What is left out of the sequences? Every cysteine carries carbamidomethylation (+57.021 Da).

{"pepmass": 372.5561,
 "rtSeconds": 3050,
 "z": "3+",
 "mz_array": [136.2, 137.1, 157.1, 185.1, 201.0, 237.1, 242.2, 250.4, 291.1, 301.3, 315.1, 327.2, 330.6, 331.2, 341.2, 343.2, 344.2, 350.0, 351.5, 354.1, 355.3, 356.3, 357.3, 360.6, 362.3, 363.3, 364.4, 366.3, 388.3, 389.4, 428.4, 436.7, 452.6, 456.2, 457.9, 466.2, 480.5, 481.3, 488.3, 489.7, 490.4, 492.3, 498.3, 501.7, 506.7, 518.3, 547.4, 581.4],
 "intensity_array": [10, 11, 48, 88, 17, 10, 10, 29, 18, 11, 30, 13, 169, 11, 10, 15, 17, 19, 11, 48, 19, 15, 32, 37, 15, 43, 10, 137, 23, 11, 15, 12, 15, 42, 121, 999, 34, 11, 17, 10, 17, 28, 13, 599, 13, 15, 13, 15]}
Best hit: IAGVDIPR(+10.01)EK(+8.01) [confident, 99%]
Formula: C36[13C]12H84N8[15N]6O15
Theoretical neutral mass: 1114.6465 Da
Intensity explained: 67%
Backbone bonds with an ion: 4 of 9
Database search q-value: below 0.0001
Source protein: Small ribosomal subunit protein uS13 (rpsM, A6QJ68)
Species: Staphylococcus aureus
Observed mass: 1114.646 Da
Order not fixed by the main ion series: G3-V4, I6-K10
Explained peaks:
  330.6 y5^2+
  388.3 y6^2+
  466.2 y8^2+
  501.7 y9^2+
  185.1 b2
  456.2 b5
  157.1 a2

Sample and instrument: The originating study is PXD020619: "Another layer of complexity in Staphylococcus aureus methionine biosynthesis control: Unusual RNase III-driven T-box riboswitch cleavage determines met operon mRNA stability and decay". Sample origin: Staphylococcus aureus subsp. aureus str. Newman. Enzyme: trypsin. Frag. method: CID. Fragments were measured at unit resolution, so match them within 0.5 m/z.